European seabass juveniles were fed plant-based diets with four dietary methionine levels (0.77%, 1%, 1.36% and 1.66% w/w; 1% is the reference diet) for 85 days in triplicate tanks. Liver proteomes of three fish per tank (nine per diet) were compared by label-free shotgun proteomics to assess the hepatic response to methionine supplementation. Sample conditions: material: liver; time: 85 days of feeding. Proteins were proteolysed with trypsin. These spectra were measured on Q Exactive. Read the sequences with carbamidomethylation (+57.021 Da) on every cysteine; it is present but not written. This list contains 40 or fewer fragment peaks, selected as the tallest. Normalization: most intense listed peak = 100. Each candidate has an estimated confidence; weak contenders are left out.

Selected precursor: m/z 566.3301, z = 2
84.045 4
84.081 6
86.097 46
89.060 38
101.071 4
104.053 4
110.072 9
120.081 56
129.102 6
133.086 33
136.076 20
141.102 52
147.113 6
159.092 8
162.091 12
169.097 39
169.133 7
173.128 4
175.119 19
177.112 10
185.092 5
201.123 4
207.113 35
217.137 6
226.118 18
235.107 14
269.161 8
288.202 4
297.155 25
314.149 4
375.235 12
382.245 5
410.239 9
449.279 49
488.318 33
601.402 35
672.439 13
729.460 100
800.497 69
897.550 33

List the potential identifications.
FSPAGAILSIR
Est. probability: 0.99

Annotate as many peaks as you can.
86.097 immonium L/I, 120.081 immonium F, 141.102 int. PA-CO, 169.097 int. PA, 173.128 int. LS-CO, 175.119 y1, 185.092 int. SP, 201.123 int. LS, 207.113 a2, 226.118 int. PAG, 235.107 b2, 288.202 y2, 297.155 int. PAGA, 314.149 b3-H2O, 375.235 y3, 410.239 int. PAGAI, 449.279 y9 2+, 488.318 y4, 601.402 y5, 672.439 y6, 729.460 y7, 800.497 y8, 897.550 y9

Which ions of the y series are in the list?
y1, y2, y3, y4, y5, y6, y7, y8 and y9.

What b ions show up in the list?
b2.

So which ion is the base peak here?
Ion: y7. m/z: 729.460. Corresponds to the last 7 residues (GAILSIR), charge 1+.

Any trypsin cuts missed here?
None were missed.